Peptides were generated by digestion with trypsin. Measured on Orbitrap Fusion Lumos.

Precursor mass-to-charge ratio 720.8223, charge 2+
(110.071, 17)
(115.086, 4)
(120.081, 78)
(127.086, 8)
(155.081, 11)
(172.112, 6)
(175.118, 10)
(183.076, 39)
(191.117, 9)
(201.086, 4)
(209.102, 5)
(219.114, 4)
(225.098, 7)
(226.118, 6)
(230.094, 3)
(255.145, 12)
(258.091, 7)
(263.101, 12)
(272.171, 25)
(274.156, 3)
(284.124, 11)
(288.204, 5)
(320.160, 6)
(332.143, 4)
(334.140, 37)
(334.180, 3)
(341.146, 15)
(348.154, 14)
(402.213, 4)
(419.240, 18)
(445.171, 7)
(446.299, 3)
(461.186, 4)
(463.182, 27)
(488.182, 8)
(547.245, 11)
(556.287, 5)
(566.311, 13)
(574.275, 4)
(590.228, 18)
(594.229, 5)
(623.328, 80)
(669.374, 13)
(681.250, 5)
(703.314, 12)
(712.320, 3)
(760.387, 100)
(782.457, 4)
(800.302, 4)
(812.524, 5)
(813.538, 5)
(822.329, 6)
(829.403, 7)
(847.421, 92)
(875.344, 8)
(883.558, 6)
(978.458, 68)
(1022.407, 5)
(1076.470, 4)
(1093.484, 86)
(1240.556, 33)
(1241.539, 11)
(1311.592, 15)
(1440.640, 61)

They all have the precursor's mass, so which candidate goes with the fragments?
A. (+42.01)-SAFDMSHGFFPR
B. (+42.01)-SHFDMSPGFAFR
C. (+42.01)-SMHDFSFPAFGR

Choice A, (+42.01)-SAFDMSHGFFPR. Matched fragment ions of the b and y series: 17 for A, 2 for B and 2 for C.

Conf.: 0.99
Fragment assignments:
175.118	y1
272.171	y2
419.240	y3
566.311	y4
623.328	y5
760.387	y6
847.421	y7
978.458	y8
1093.484	y9
547.245	y9++
1240.556	y10
1311.592	y11
201.086	b2
348.154	b3
463.182	b4
681.250	b6
1022.407	b9
255.145	y2-NH3
402.213	y3-NH3
829.403	y7-H2O
183.076	b2-H2O
445.171	b4-H2O
800.302	b7-H2O
320.160	a3
1440.640	parent
191.117	int. AF-CO
219.114	int. AF
225.098	int. SH
263.101	int. FD
334.140	int. AFD
110.071	imm(H)
120.081	imm(F)